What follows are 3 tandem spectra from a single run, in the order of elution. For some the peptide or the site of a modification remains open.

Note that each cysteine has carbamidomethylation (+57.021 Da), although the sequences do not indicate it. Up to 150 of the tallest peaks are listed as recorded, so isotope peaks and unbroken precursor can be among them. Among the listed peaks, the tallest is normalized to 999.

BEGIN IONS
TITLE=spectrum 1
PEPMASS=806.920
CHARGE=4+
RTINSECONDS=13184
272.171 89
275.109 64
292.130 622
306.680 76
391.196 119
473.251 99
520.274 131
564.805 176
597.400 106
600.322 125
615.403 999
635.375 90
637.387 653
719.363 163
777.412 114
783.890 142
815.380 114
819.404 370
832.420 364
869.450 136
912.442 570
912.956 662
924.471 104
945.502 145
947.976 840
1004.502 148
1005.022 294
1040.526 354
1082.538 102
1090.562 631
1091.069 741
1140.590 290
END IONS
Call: YQVVVENIVTAIASVAEAAEELFKEHHAR at M+1 (secure, 98%)
Chemical formula: C144H227N39O45 | Matched intensity: 55% | Cleavages seen: 14 of 28 | Observed mass: 3223.651 Da (M+1 peak)
Assigned peaks: b2 = 292.130, b3 = 391.196, y4 = 520.274, y12 2+ = 719.363, y6 = 777.412, y13 2+ = 783.890, b7-NH3 = 815.380, y14 2+ = 819.404, b7 = 832.420, y16 2+ = 912.442, y7 = 924.471, b8 = 945.502, y17 2+ = 947.976, y18 2+ = 1004.502, y20 2+ = 1090.562, y20 2+ iso1 = 1091.069

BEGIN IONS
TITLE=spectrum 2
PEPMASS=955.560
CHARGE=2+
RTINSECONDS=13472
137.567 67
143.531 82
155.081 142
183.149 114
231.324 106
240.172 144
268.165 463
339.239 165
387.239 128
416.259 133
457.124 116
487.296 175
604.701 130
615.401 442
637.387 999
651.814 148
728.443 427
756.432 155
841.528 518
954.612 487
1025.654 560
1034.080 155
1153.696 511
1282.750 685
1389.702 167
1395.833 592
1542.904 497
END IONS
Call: GPLVFLEQAIIQLALQR at M+1 (secure, 99%)
Chemical formula: C89H149N23O23 | Matched intensity: 60% | Cleavages seen: 11 of 16 | Observed mass: 1909.105 Da (M+1 peak)
Assigned peaks: b2 = 155.081, a3 = 240.172, b3 = 268.165, y3 = 416.259, y4 = 487.296, y6 = 728.443, b7 = 756.432, y7 = 841.528, y9 = 1025.654, y10 = 1153.696, y11 = 1282.750, y12 = 1395.833, y13 = 1542.904

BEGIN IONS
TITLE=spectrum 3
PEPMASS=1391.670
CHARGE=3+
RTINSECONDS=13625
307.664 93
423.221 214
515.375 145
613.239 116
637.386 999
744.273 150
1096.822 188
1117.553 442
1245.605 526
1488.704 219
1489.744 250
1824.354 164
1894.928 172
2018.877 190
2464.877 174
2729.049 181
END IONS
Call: YQPQEQMLSTYSQLPLFNSEWLSGVQFDFATIFEK at M+1 (outside chance, 30%); else YQPQEQMLSTYSQLPLFN(deam)SEWLSGVQFDFATIFEK (outside chance, 10%); else anything else (uncertain, 60%)
A deamidated peptide is hard to tell from a heavier isotope of the unmodified one.
Observed mass: 4171.988 Da (M+1 peak)
Assigned peaks (best match): y3 = 423.221, y9 = 1117.553, y10 = 1245.605

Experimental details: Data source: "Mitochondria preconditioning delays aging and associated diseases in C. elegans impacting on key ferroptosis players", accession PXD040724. The sample was obtained from Caenorhabditis elegans. Experimental condition: material: whole worms; extract: tryptic digest of worm lysate. For digestion, trypsin was used. Instrument = Q Exactive.